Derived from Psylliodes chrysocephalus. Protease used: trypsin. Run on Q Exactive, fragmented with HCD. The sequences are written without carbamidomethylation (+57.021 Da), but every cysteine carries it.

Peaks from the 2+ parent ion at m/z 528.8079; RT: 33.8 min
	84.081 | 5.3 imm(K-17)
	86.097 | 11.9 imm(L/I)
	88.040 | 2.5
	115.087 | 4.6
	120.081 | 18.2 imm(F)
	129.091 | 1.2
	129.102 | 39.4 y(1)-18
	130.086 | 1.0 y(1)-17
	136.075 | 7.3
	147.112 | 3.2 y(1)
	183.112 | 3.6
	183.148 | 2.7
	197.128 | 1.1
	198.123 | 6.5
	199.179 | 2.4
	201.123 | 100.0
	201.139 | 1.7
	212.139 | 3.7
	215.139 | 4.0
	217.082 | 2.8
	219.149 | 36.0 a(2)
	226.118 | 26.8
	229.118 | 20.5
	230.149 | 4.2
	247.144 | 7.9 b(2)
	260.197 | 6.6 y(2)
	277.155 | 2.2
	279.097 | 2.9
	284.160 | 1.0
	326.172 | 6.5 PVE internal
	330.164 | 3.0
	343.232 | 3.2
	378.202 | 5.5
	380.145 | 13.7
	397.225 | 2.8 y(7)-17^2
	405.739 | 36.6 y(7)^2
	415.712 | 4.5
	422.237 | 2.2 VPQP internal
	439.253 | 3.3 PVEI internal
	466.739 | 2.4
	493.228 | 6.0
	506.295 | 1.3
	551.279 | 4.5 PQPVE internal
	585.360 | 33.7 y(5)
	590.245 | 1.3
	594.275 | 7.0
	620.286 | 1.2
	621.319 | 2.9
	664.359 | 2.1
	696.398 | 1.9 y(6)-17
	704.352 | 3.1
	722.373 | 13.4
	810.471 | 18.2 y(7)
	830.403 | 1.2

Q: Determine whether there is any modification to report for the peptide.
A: The answer is no.

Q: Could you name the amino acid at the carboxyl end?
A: Lysine, symbol K.

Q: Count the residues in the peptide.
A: Number of residues: 9.

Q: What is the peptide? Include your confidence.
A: FVPQPVEIK
Posterior probability: 95%

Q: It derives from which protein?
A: non-specific serine/threonine protein kinase (PSYICH_LOCUS4557, A0A9P0CR31), residues 7928 to 7936.